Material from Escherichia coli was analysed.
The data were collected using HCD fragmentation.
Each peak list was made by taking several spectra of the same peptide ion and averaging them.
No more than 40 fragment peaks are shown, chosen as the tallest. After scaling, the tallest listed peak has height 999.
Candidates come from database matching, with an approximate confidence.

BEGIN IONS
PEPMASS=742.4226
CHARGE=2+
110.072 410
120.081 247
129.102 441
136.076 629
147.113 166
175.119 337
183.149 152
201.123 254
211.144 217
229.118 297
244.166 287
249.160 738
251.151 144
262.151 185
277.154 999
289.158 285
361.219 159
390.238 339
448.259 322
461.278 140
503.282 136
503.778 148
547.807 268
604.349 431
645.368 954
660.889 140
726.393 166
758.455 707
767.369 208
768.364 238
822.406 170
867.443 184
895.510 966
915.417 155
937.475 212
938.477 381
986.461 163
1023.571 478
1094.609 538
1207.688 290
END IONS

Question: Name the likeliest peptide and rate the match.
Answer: YLLAQHLGQVVSR - near certain, 99%

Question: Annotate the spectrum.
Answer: 277.154 b2+, 895.510 y8+, 645.368 y6+, 249.160 a2+, 758.455 y7+, 136.076 imm(Y), 1094.609 y10+, 1023.571 y9+, 604.349 y11++, 110.072 imm(H), 390.238 b3+, 175.119 y1+, 448.259 y8++, 1207.688 y11+, 547.807 y10++, 262.151 y2+, 726.393 b6+, 361.219 y3+, 503.778 b9-H2O++, 251.151 HL internal, 660.889 y12++, 461.278 b4+, 503.282 y9-H2O++

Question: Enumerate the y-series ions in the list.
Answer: y1, y2, y3, y6, y7, y8, y9, y10, y11 and y12.

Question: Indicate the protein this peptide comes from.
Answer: Transcriptional regulatory protein CpxR (cpxR, P0AE88), residues 166 to 178.

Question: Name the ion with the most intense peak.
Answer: The peak at m/z 277.154 is the ion b2+, which here means the first 2 residues (YL), charge 1+.